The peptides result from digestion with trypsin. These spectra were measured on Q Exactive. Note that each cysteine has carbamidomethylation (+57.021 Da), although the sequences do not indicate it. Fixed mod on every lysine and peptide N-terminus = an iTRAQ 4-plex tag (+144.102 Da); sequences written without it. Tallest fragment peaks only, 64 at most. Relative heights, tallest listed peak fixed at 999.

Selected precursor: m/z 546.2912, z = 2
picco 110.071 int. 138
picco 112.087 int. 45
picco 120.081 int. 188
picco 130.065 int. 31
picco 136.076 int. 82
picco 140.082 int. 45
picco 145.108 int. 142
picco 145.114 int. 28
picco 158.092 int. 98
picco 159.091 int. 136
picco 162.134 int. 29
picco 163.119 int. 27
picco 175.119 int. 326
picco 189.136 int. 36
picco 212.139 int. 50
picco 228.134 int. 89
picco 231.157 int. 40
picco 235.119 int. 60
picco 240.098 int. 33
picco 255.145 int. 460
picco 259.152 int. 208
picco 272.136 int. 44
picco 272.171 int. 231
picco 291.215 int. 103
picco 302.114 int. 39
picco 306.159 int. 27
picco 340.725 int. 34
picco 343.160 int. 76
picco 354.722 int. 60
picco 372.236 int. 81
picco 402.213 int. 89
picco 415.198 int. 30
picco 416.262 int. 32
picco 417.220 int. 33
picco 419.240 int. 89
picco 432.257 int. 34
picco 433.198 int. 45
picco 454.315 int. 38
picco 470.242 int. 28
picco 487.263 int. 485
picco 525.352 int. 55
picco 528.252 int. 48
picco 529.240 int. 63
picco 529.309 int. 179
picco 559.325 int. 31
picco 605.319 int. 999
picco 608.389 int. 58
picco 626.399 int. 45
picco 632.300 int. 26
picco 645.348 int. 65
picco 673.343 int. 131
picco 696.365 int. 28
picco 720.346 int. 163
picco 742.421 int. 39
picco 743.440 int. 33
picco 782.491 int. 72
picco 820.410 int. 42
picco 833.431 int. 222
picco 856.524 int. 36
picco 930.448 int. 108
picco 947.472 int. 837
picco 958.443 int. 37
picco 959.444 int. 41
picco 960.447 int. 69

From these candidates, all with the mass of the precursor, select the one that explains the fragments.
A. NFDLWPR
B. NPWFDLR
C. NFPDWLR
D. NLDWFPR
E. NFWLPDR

D: NLDWFPR.

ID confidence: 0.99
Peaks accounted for:
mz,ion
175.119,y1+
272.171,y2+
419.240,y3+
605.319,y4+
720.346,y5+
833.431,y6+
417.220,y6++
259.152,b1+
372.236,b2+
487.263,b3+
673.343,b4+
820.410,b5+
158.092,y1-NH3+
255.145,y2-NH3+
402.213,y3-NH3+
231.157,a1+
645.348,a4+
302.114,internal DW
415.198,internal LDW
112.087,immonium R-NH3
120.081,immonium F
159.091,immonium W
145.108,intact tag